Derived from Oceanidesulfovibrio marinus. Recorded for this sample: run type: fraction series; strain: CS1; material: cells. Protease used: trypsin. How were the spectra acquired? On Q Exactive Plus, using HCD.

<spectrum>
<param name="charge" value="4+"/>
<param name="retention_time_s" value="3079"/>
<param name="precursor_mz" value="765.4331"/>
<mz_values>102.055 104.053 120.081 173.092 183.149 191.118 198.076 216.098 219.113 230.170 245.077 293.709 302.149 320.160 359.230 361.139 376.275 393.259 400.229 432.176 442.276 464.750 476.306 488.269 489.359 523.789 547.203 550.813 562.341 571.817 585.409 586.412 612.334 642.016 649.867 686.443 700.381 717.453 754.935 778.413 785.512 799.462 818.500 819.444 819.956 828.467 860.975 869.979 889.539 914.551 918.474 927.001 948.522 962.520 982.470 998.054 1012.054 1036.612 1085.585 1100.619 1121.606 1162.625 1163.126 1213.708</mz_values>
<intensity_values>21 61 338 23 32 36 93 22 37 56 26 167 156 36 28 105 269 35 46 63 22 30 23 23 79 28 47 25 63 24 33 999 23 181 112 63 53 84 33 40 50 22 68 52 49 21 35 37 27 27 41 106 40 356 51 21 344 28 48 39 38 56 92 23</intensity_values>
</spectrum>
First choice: (tmt)-AGAVDGVEITRPIETNAVFATMPLK(tmt) 0.99
PTMs: a TMT 6/10/11-plex tag on the N-terminus and a TMT 6/10/11-plex tag on K25
Molecular formula: C131[13C]8H230N32[15N]2O40S
Calculated mass: 3057.6938 Da
Error: +3.1 ppm
Intensity explained: 72%
Cleavages seen: 13 of 24
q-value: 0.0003
Source protein: Threonine aldolase (DQK91_20705, A0A6P1ZE43)
Protein's organism: Oceanidesulfovibrio marinus
Neutral mass: 3057.703 Da
Order taken from the database: A1-G6, V7-R11, P12-I13, E14-T15
Peak annotations: immonium E 102.06; immonium M 104.05; immonium F 120.08; int AT 173.09; int FA-28 191.12; int TN 216.10; int FA 219.11; whole tag 230.17; y3^2 293.71; int FAT-18 302.15; int FAT 320.16; y4^2 359.23; y1 376.28; y2 489.36; y3 586.41; b11^2 649.87; b6 700.38; y4 717.45; b13^2 754.94; y5 818.50; b15-18^2 860.98; b15^2 869.98; y6 889.54; b16^2 927.00; b17^2 962.52; b18^2 1012.05; y7 1036.61; b19^2 1085.59; b21-18^2 1162.63; b21-17^2 1163.13